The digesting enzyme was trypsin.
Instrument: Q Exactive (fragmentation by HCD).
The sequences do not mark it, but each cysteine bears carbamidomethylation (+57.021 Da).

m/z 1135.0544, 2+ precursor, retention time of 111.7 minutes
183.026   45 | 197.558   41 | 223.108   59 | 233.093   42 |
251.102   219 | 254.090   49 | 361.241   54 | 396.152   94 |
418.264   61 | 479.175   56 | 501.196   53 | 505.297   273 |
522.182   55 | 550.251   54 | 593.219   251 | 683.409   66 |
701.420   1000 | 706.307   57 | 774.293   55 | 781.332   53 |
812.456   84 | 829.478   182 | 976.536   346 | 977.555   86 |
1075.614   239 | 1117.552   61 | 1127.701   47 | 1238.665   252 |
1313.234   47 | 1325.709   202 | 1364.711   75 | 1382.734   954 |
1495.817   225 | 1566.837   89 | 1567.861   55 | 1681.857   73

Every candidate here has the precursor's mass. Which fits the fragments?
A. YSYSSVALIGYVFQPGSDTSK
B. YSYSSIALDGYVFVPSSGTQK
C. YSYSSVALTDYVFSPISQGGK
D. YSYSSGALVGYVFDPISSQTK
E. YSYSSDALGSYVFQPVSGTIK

Choice E, YSYSSDALGSYVFQPVSGTIK. Matched b and y ions by option: 3 for A, 3 for B, 3 for C, 3 for D and 16 for E.

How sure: high, 99%
Fragment matches: 361.241 [y3+ +TIK] | 418.264 [y4+ +G] | 505.297 [y5+ +S] | 701.420 [y7+ +PV] | 829.478 [y8+ +Q] | 976.536 [y9+ +F] | 1075.614 [y10+ +V] | 1238.665 [y11+ +Y] | 1325.709 [y12+ +S] | 1382.734 [y13+ +G] | 1495.817 [y14+ +L] | 1566.837 [y15+ +A] | 1681.857 [y16+ +D] | 251.102 [b2+ +YS] | 501.196 [b4+ +YS] | 774.293 [b7+ +SDA] | 683.409 [y7-H2O+] | 812.456 [y8-NH3+] | 1364.711 [y13-H2O+] | 233.093 [b2-H2O+] | 396.152 [b3-H2O+] | 223.108 [a2+]